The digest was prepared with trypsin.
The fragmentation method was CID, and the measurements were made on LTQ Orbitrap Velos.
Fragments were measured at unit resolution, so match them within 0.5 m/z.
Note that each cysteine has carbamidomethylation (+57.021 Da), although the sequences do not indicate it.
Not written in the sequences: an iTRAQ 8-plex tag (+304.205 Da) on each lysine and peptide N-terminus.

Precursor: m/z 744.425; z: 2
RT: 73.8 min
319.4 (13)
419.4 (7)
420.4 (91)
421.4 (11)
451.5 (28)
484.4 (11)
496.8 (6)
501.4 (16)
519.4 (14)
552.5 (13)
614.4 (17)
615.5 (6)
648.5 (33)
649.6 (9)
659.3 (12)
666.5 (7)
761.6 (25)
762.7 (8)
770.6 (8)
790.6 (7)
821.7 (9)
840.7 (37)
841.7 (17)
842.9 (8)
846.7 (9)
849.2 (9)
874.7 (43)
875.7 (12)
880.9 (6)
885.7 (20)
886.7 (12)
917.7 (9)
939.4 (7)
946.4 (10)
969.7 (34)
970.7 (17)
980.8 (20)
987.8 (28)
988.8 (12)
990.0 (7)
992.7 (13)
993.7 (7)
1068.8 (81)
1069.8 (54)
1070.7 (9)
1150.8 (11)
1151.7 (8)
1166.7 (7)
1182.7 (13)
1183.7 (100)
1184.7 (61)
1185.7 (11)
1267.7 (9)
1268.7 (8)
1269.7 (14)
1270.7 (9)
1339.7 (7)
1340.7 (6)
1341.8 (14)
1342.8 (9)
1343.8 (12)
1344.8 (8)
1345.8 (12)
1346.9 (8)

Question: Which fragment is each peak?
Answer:
| m/z | ion |
|---|---|
| 614.4 | y4 |
| 840.7 | y6 |
| 969.7 | y7 |
| 1068.8 | y8 |
| 420.4 | b1 |
| 519.4 | b2 |
| 648.5 | b3 |
| 761.6 | b4 |
| 874.7 | b5 |
| 987.8 | b6 |
| 1150.8 | b7 |
| 484.4 | y3-NH3 |
| 501.4 | y3 or b2-H2O |
| 421.4 | b1 isotope |
| 615.5 | y4 isotope |
| 649.6 | b3 isotope |
| 762.7 | b4 isotope |
| 841.7 | y6 isotope |
| 875.7 | b5 isotope |
| 970.7 | y7 isotope |
| 988.8 | b6 isotope |
| 1069.8 | y8 isotope |
| 1151.7 | b7 isotope |

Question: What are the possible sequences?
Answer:
#1 DVELLIYYR [0.99]

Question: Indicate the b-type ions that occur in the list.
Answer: b1, b2, b3, b4, b5, b6 and b7.

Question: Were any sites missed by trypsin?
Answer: No missed cleavages.

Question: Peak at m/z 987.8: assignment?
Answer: The ion b6 gives the peak at m/z 987.8; it corresponds to the first 6 residues (DVELLI), charge 1+.